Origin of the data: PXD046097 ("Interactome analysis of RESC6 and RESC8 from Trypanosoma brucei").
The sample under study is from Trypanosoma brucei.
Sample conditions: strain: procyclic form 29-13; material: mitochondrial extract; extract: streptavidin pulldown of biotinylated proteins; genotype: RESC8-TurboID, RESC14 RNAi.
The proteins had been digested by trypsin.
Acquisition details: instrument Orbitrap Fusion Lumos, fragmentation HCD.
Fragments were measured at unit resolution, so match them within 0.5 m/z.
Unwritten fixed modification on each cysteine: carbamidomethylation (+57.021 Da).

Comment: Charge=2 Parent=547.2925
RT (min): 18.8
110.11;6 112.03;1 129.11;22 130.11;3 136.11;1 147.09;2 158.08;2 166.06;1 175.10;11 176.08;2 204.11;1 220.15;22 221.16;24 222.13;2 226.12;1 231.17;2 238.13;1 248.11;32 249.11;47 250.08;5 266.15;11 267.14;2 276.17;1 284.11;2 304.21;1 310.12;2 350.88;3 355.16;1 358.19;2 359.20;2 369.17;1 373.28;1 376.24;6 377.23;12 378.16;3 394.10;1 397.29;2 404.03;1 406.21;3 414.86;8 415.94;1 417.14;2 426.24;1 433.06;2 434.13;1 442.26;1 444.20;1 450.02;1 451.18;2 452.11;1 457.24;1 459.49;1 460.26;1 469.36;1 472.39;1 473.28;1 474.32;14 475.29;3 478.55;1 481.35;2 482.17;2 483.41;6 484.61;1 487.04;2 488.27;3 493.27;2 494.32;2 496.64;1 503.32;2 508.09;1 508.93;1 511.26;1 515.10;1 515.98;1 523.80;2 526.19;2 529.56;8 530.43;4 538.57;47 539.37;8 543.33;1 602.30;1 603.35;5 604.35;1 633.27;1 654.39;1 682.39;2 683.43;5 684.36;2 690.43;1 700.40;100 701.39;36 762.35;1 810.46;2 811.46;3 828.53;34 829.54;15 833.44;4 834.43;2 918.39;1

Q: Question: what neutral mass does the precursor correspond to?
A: That works out to 1092.570 Da: (m/z − 1.00728) × 2.

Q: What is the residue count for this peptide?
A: Residue count: 9.

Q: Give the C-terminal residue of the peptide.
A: Arginine, i.e. R.

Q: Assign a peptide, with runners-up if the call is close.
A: QHKPEGLER
ID confidence: very strong
Lower-ranked matches: none found

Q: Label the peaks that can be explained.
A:
m/z 175.10: y1
m/z 474.32: y4
m/z 700.40: y6
m/z 350.88: y6++
m/z 828.53: y7
m/z 414.86: y7++
m/z 483.41: y8++
m/z 266.15: b2
m/z 682.39: y6-H2O
m/z 683.43: y6-NH3
m/z 810.46: y7-H2O
m/z 811.46: y7-NH3
m/z 248.11: b2-H2O
m/z 249.11: b2-NH3
m/z 376.24: b3-H2O
m/z 377.23: b3-NH3
m/z 538.57: prec-H2O++
m/z 110.11: Imm-H
m/z 378.16: b3-NH3 M+1
m/z 475.29: y4 M+1
m/z 684.36: y6-NH3 M+1
m/z 701.39: y6 M+1
m/z 829.54: y7 M+1

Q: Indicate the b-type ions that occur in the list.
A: b2.

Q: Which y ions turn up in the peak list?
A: y1, y4, y6, y7 and y8.